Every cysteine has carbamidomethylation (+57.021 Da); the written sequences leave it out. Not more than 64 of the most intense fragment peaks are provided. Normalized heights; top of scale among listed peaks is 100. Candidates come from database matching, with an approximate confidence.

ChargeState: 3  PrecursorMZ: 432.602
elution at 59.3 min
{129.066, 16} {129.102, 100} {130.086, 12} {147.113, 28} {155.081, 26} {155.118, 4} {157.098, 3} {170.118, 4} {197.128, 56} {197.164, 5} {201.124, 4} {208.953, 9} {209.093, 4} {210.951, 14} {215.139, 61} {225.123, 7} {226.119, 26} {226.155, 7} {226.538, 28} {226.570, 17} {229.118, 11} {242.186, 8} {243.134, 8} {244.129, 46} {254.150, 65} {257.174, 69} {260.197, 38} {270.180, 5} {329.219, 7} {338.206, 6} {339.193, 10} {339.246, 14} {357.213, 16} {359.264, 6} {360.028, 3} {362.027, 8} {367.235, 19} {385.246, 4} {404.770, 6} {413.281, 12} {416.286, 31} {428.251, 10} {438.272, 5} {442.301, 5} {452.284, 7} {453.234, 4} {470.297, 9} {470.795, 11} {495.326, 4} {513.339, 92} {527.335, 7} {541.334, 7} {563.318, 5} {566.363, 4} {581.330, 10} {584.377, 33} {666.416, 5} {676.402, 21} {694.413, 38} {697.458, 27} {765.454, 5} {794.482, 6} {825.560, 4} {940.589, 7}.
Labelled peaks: y1-H2O+ at 129.102 | y5+ at 513.339 | y5++ at 257.174 | internal PGV at 254.150 | a2+ at 215.139 | internal DK at 244.129 | y2+ at 260.197 | b6-H2O+ at 694.413 | y6+ at 584.377 | y4+ at 416.286 | y1+ at 147.113 | y7+ at 697.458 | internal PG at 155.081 | internal APG at 226.119 | internal PGVL at 367.235 | internal IDK at 357.213 | y1-NH3+ at 130.086 | y8++ at 413.281 | y9++ at 470.795 | internal ID at 229.118 | internal DKLA at 428.251 | b5-H2O+ at 581.330 | internal IIDK at 470.297 | b2+ at 243.134 | y2-H2O+ at 242.186 | y9+ at 940.589 | y10++ at 527.335 | b2-H2O+ at 225.123 | y3+ at 359.264 | b3-H2O+ at 338.206 | y8-NH3++ at 404.770 | b7-H2O+ at 765.454 | internal GVL at 270.180 | b4-H2O+ at 453.234 | internal ID-CO at 201.124 | y8+ at 825.560 | internal GV at 157.098
Putative peptide: EIIDKLAPGVLK
Certainty: confident
Competing matches: none found
Elemental formula: C60H106N14O17; Theoretical neutral mass: 1294.7860 Da; Backbone bonds with an ion: 10 of 11; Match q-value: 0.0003; Observed mass: 1294.784 Da; Residues whose order the peaks leave open: E1-I2

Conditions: The proteins had been digested by trypsin. The spectra were recorded on Orbitrap Exploris 480.